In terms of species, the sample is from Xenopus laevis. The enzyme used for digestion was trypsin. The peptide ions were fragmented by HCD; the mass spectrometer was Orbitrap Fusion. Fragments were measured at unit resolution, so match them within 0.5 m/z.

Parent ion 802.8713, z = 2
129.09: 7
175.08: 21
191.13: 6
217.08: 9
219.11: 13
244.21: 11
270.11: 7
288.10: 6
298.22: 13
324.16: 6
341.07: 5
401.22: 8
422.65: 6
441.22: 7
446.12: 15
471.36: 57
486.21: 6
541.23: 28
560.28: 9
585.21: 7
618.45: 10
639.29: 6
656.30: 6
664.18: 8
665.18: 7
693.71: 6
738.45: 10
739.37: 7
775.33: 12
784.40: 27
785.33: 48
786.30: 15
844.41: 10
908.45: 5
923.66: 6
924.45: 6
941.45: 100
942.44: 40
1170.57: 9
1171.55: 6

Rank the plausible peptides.
FASENDPPEWKER
Certainty: 99%
Not ruled out: nothing close

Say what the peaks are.
175.08: y1, 191.13: a2, 219.11: b2, 288.10: b3-H2O, 422.65: y6²⁺, 471.36: y7²⁺, 618.45: y4, 664.18: b6, 693.71: y11²⁺, 844.41: y6, 941.45: y7, 942.44: y7 13C, 1170.57: y9, 1171.55: y9 13C

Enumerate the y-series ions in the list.
y1, y4, y6, y7, y9 and y11.

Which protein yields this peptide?
Ran-specific GTPase-activating protein (ranbp1.L, A0A8J0TPF7), residues 59 to 71; it is shared, with other genes numbering 3.

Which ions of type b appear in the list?
b2 and b6.